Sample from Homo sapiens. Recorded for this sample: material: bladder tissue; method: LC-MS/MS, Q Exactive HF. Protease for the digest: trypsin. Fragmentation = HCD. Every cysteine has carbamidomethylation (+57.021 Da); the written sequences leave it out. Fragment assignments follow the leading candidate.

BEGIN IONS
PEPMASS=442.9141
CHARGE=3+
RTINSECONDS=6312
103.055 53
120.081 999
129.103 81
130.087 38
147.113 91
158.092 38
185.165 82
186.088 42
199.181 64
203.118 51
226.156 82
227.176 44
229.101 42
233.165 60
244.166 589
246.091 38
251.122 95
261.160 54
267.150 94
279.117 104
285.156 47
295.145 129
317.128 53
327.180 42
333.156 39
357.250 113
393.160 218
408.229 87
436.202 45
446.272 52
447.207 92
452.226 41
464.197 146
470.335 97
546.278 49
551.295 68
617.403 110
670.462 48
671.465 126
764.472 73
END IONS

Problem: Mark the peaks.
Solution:
147.113 → y1 +K
244.166 → y2 +P
357.250 → y3 +L
470.335 → y4 +L
617.403 → y5 +F
764.472 → y6 +F
279.117 → b2 +FM
393.160 → b3 +N
464.197 → b4 +A
129.103 → y1-H2O
130.087 → y1-NH3
226.156 → y2-H2O
251.122 → a2
436.202 → a4
158.092 → internal-NA-CO
186.088 → internal-NA
199.181 → internal-LL-CO
227.176 → internal-LL
233.165 → internal-FL-CO
246.091 → internal-MN
261.160 → internal-FL
267.150 → internal-FF-CO
285.156 → internal-NAV
295.145 → internal-FF
317.128 → internal-MNA
408.229 → internal-FFL
120.081 → imm. F

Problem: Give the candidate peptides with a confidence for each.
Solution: FMNAVFFLLPK (99%)

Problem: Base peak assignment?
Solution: The signal at m/z 120.081 corresponds to imm. F, namely the immonium ion of phenylalanine.

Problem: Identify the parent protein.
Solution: DNA-dependent protein kinase catalytic subunit (PRKDC, P78527), residues 2378 to 2388.